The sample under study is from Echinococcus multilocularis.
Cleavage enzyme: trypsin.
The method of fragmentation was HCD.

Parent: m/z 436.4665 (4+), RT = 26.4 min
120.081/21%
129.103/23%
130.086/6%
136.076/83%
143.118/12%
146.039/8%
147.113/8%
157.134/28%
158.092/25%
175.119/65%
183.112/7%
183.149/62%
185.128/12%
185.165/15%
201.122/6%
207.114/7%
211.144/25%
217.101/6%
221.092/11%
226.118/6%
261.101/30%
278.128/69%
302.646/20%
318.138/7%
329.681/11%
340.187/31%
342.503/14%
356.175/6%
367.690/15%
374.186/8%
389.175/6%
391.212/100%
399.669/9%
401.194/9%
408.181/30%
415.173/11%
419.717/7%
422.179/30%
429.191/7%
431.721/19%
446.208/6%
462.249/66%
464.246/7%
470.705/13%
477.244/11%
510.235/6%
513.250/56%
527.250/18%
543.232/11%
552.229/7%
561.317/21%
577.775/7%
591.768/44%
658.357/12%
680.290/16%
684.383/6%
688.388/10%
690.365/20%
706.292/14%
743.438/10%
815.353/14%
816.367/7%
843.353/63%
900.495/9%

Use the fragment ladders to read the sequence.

Precursor m/z = 436.4665, charge = 4+, neutral mass = 1741.837 Da.

y series (read from the C-terminus; start 19.018, water plus a proton):
y1 175.119: +156.101 = R
y2 278.128: +103.009 = C
y3 391.212: +113.084 = L/I
y4 462.249: +71.037 = A
y5 561.317: +99.068 = V
y6 690.365: +129.048 = E
y8 900.495: +210.130 = a gap that could be L/I + P
Mass difference, last y ion to MH+: 842.35 = unidentified residues

b series, N-terminal end first, starting from the mass of a proton (1.007):
b2 221.092: +220.085 = a gap that could be G + Y
b4 429.191: +208.099 = a gap that could be A + H
b5 543.232: +114.041 = N
b6 706.292: +163.060 = Y
b7 843.353: +137.061 = H

Sequence with mass gaps: <gap 220.085><gap 208.099>NYH<gap 210.130>EVALCR. I and L are not distinguished.

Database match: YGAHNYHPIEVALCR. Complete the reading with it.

220.085 Da is YG, whose residues add up to 220.085.
208.099 Da is AH, whose residues add up to 208.096.
210.130 Da is PI, whose residues add up to 210.137.
The whole peptide comes to 1741.836 Da, against 1741.837 measured.

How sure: 0.99
Interpreted peaks: 136.076 (immonium Y) | 157.134 (internal-AL-CO) | 158.092 (y1-NH3) | 175.119 (y1) | 183.149 (internal-PI-CO) | 185.128 (internal-AL) | 211.144 (internal-PI) | 217.101 (internal-LC) | 221.092 (b2) | 261.101 (y2-NH3) | 278.128 (y2) | 340.187 (internal-PIE) | 374.186 (y3-NH3) | 391.212 (y3) | 401.194 (a4) | 415.173 (internal-HNY) | 422.179 (b7²⁺) | 429.191 (b4) | 462.249 (y4) | 470.705 (b8²⁺) | 477.244 (internal-HPIE) | 527.250 (b9²⁺) | 543.232 (b5) | 552.229 (internal-HNYH) | 561.317 (y5) | 591.768 (b10²⁺) | 690.365 (y6) | 706.292 (b6) | 815.353 (a7) | 843.353 (b7) | 900.495 (y8)